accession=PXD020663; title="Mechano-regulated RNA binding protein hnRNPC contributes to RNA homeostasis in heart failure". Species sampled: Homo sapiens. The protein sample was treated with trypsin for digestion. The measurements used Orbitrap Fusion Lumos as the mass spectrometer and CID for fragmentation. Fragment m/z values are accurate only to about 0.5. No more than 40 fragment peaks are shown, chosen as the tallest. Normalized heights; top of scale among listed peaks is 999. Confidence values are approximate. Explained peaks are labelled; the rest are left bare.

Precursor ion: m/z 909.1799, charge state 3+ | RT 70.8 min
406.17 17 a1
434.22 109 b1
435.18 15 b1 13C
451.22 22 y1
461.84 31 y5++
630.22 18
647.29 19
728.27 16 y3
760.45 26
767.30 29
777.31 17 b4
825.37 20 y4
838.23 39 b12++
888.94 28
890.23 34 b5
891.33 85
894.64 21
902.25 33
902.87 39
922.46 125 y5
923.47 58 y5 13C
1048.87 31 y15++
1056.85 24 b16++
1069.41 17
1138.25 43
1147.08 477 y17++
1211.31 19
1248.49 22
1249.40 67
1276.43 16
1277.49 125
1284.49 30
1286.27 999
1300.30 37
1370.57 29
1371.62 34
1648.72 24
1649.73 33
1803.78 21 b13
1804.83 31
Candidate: (tmtpro)-EPVFIPRPGITYEPPNYK(tmtpro)
Match confidence: almost certain, 99%
Theoretical neutral mass: 2724.5136 Da
Error: +1.6 ppm
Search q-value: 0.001
From protein: Myosin-binding protein C, cardiac-type (MYBPC3, Q14896)
Measured neutral mass: 2724.518 Da